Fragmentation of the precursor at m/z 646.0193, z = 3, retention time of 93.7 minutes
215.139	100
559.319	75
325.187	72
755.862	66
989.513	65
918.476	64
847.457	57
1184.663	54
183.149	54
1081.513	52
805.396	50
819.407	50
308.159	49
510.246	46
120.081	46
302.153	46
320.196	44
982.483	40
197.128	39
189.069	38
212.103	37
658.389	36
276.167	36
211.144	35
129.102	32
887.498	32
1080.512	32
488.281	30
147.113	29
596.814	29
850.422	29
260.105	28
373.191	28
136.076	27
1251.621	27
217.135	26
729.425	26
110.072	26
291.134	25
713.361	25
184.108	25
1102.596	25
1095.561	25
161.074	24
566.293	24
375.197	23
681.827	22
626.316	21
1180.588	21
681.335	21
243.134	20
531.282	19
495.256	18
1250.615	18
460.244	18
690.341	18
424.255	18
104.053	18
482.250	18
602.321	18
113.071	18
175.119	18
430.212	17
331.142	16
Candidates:
#1 ELPFAGHPTVGTAVALAER [high]
Mods: none | Error: +7.6 ppm | Explained intensity: 27% | Bonds covered: 9 of 18 | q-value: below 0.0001 | Residues the ladder does not order: E1-L2, P3-H7, P8-V10, G11-T12, A17-E18
Identified fragments:
- y(1), 175.12
- y(3), 375.20
- y(4), 488.28
- y(5), 559.32
- y(6), 658.39
- y(7), 729.43
- y(9), 887.50
- y(12), 1184.66
- y(17)++, 847.46
- b(2), 243.13
- a(2), 215.14
- int(PFAGH), 510.25
- H immonium, 110.07
- F immonium, 120.08
Likely co-fragmented peptide: NPIVMQAVTEHFAGSGFK [z=3] - y(1) 147.11, b(2) 212.10, b(3) 325.19, b(4) 424.26, y(5) 495.26, y(6) 566.29, y(7) 713.36, y(8) 850.42, y(10) 1080.51, y(12) 1250.62

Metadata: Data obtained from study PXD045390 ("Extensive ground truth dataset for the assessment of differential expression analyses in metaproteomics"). The proteins were cleaved with trypsin. Spectra were recorded on Orbitrap Exploris 480 using HCD fragmentation.